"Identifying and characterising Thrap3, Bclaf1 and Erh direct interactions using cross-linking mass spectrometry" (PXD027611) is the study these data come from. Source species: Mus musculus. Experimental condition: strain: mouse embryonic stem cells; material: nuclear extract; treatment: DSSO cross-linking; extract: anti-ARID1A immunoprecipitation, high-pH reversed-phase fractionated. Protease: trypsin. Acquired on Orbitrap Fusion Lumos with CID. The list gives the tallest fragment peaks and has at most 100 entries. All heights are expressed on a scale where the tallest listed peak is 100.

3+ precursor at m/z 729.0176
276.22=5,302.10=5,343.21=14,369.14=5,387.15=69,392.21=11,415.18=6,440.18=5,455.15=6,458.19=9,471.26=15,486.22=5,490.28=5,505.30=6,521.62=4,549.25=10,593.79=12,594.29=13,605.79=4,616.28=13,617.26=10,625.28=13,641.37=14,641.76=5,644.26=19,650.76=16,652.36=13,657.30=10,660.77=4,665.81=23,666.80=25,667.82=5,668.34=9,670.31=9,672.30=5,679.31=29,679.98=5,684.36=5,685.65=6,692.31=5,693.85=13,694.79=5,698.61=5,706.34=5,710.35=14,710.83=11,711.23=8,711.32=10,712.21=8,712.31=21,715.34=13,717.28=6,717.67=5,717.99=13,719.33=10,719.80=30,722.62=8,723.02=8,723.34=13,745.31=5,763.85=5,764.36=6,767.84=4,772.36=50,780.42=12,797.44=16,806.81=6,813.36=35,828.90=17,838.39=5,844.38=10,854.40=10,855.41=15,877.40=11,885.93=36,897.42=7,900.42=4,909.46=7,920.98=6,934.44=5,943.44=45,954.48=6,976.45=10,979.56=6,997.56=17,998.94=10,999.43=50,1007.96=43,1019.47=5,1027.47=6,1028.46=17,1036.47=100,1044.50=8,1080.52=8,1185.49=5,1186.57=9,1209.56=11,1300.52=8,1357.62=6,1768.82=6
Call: LGEDNINVVEGNEQFISASK and a sodium ion in place of a proton (+21.982 Da), position not fixed by the fragments [strong]
Taxon: Bos taurus
Observed mass: 2184.031 Da
Interpreted peaks:
| m/z | ion |
|---|---|
| 302.10 | internal GED |
| 392.21 | y4 |
| 415.18 | b4 |
| 505.30 | y5 |
| 616.28 | y11^2 |
| 625.28 | b6-17 |
| 652.36 | y6 |
| 657.30 | y12-17^2 |
| 665.81 | y12^2 |
| 706.34 | y13-18^2 |
| 715.34 | y13^2 |
| 723.02 | precursor-18^3 |
| 723.34 | precursor-17^3 |
| 763.85 | y14-17^2 |
| 764.36 | y14-17^2 M+1 |
| 772.36 | y14^2 |
| 780.42 | y7 |
| 828.90 | y15^2 |
| 838.39 | b8-17 |
| 855.41 | b8 |
| 877.40 | y16-17^2 |
| 885.93 | y16^2 |
| 909.46 | y8 |
| 934.44 | y17-18^2 |
| 943.44 | y17^2 |
| 954.48 | b9 |
| 998.94 | y18-18^2 |
| 1007.96 | y18^2 |
| 1027.47 | y19-18^2 |
| 1036.47 | y19^2 |
| 1080.52 | y10 |